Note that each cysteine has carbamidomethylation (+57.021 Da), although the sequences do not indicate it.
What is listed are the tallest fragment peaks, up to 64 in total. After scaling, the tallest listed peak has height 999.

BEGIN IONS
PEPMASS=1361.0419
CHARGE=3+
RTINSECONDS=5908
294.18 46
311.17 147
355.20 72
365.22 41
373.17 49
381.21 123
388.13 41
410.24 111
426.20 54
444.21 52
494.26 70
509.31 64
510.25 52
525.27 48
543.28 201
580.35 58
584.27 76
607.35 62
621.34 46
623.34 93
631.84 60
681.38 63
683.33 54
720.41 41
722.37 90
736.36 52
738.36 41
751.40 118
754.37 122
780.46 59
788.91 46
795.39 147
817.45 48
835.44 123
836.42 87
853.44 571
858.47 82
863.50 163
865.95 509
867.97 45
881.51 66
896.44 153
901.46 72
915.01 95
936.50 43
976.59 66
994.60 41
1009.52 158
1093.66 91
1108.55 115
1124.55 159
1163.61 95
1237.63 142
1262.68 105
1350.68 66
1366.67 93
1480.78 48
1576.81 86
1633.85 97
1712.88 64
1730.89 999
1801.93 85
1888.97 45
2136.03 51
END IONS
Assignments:
y2: 294.18
internal PNV: 311.17
internal PGPL: 365.22
y3: 381.21
b5-H2O: 410.24
internal DPNV: 426.20
internal PGPLE: 494.26
internal PNVVV: 509.31
b6-H2O: 525.27
b6: 543.28
internal PGPLEL: 607.35
internal PNVPNV: 621.34
y5: 623.34
internal PLELDL: 681.38
b8-H2O: 736.36
y6: 738.36
b8: 754.37
y14 2+: 788.91
y7: 795.39
b9-H2O: 835.44
b9: 853.44
y16 2+: 865.95
y8: 896.44
y17 2+: 901.46
y9: 1009.52
y10: 1124.55
b12: 1163.61
y11: 1237.63
b13: 1262.68
y12: 1366.67
y14: 1576.81
y16-H2O: 1712.88
y16: 1730.89
y17: 1801.93
y18: 1888.97
y20: 2136.03
Peptide: VAVSADPNVPNVVVTGLTLVCSSAPGPLELDLTGDLESFK
Reliability: secure, 99%
Modifications: only the fixed ones; Chemical formula: C180H294N44O61S; Monoisotopic mass: 4080.0977 Da; Precursor mass error: +1.5 ppm; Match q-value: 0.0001; Taxon: Homo sapiens; Neutral mass: 4080.104 Da

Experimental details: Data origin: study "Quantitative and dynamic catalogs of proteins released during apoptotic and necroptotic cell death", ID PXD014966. Sampled organism(s): Homo sapiens. Experimental condition: time: 7 h; method: label-free. Proteolytic enzyme: trypsin. Fragmentation used: HCD.